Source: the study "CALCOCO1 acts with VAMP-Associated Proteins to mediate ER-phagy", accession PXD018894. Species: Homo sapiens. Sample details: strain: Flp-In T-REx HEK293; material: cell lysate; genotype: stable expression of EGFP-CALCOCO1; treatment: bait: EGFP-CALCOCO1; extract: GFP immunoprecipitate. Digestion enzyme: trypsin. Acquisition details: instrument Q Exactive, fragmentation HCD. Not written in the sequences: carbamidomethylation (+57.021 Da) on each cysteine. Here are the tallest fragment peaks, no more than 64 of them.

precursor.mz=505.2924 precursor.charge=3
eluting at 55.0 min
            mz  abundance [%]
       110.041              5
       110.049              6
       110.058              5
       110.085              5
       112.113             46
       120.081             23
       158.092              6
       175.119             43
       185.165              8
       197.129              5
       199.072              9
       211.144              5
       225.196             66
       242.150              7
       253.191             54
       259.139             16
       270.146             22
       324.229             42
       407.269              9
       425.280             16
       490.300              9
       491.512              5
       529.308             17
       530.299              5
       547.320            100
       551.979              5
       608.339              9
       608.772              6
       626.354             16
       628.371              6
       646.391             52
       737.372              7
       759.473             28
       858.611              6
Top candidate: [Delta:H(2)C(2)]-ILATNSELVGTLTR (high)
Calculated mass: 1512.8512 Da
Bonds covered: 9 of 13
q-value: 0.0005
From protein: Transcription initiation factor TFIID subunit 4 (TAF4, O00268)
Measured neutral mass: 1512.855 Da
Order not shown by the fragments: I1-L2, N5-S6, T11-T13
Explained peaks: 547.320 = y5, 225.196 = a2, 253.191 = b2, 646.391 = y6, 112.113 = a1, 175.119 = y1, 324.229 = b3, 759.473 = y7, 529.308 = y5-H2O, 425.280 = b4, 626.354 = b6, 259.139 = y2-NH3, 608.339 = b6-H2O, 490.300 = y4, 407.269 = b4-H2O, 158.092 = y1-NH3, 530.299 = y5-NH3